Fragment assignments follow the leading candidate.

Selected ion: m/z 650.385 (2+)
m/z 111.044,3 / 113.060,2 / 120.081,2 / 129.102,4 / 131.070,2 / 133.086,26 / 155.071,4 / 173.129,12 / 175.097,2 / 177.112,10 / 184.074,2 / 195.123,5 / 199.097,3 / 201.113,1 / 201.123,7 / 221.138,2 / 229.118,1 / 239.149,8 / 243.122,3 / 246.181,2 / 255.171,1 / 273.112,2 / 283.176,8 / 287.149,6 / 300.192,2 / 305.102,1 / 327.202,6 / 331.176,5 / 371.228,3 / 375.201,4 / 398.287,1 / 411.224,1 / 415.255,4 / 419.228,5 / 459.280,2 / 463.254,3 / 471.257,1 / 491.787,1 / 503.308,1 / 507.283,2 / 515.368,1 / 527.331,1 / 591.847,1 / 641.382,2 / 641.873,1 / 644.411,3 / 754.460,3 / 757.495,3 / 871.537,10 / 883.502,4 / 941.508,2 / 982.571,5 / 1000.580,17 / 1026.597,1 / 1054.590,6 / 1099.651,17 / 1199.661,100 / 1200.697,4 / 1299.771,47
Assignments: 246.181 [y(2)], 515.368 [y(4)], 644.411 [y(5)], 757.495 [y(6)], 871.537 [y(7)], 1000.580 [y(8)], 1099.651 [y(9)], 201.123 [b(2)], 300.192 [b(3)], 941.508 [b(8)], 471.257 [b(8)++], 1054.590 [b(9)], 591.847 [b(10)++], 982.571 [y(8)-H2O], 491.787 [y(8)-H2O++], 411.224 [b(4)-H2O], 173.129 [a(2)], 1026.597 [a(9)], 641.382 [precursor-H2O++], 641.873 [precursor-NH3++], 1299.771 [precursor], 398.287 [int. RLK], 527.331 [int. ERLK]
Best hit: SLVENIERLKV
Match probability: 0.99
Backbone bonds with an ion: 9 of 10
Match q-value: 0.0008
Source protein: Tripartite motif-containing protein 26 (TRIM26, Q12899)
Species: Homo sapiens

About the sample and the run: Sample source (organism): Homo sapiens. Recorded for this sample: material: primary tumor tissue (rectum); clinical group: rectum adenocarcinoma; extract: HLA class I peptides (W6/32 immunoprecipitation). No protease was used to prepare these peptides. Data were collected on Orbitrap Ascend.